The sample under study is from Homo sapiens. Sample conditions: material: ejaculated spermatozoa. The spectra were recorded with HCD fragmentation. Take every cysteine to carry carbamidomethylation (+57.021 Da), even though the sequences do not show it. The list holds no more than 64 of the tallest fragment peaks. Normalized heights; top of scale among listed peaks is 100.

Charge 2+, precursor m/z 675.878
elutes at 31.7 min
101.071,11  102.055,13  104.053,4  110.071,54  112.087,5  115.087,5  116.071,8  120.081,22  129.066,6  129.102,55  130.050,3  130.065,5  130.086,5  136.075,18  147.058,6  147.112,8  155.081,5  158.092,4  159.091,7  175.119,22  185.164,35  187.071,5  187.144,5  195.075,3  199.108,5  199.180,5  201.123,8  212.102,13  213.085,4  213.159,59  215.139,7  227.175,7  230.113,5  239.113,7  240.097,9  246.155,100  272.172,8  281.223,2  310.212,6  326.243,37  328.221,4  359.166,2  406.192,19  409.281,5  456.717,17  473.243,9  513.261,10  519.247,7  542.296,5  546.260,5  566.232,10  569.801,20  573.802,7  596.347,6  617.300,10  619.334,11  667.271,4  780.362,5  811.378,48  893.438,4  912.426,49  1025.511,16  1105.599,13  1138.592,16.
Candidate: IVLLTHGANADAR
Conf.: secure
Runners-up: none
Mods: none | Chemical formula: C58H99N19O18 | Bond coverage: 9 of 12 | From protein: 85/88 kDa calcium-independent phospholipase A2 (PLA2G6, O60733) | Organism: Homo sapiens | Neutral mass: 1349.741 Da | Order taken from the database: H6-G7, N9-D11
Assigned peaks:
101.071,11(internal GA-CO)  102.055,13(?)  104.053,4(?)  110.071,54(immonium H)  112.087,5(immonium R-NH3)  115.087,5(?)  116.071,8(?)  120.081,22(?)  129.066,6(internal GA)  129.102,55(?)  130.050,3(?)  130.065,5(?)  130.086,5(?)  136.075,18(?)  147.058,6(?)  147.112,8(?)  155.081,5(?)  158.092,4(y1-NH3)  159.091,7(?)  175.119,22(y1)  185.164,35(a2)  187.071,5(internal AD)  187.144,5(internal LT-CO)  195.075,3(?)  199.108,5(?)  199.180,5(internal LL-CO)  201.123,8(?)  212.102,13(?)  213.085,4(?)  213.159,59(b2)  215.139,7(internal LT)  227.175,7(internal LL)  230.113,5(?)  239.113,7(internal TH)  240.097,9(?)  246.155,100(y2)  272.172,8(?)  281.223,2(?)  310.212,6(internal LLT-H2O)  326.243,37(b3)  328.221,4(internal LLT)  359.166,2(?)  406.192,19(y8^2+)  409.281,5(?)  456.717,17(y9^2+)  473.243,9(?)  513.261,10(y10^2+)  519.247,7(?)  542.296,5(?)  546.260,5(y5)  566.232,10(?)  569.801,20(y11^2+)  573.802,7(?)  596.347,6(?)  617.300,10(y6)  619.334,11(y12^2+)  667.271,4(?)  780.362,5(?)  811.378,48(y8)  893.438,4(?)  912.426,49(y9)  1025.511,16(y10)  1105.599,13(b11)  1138.592,16(y11).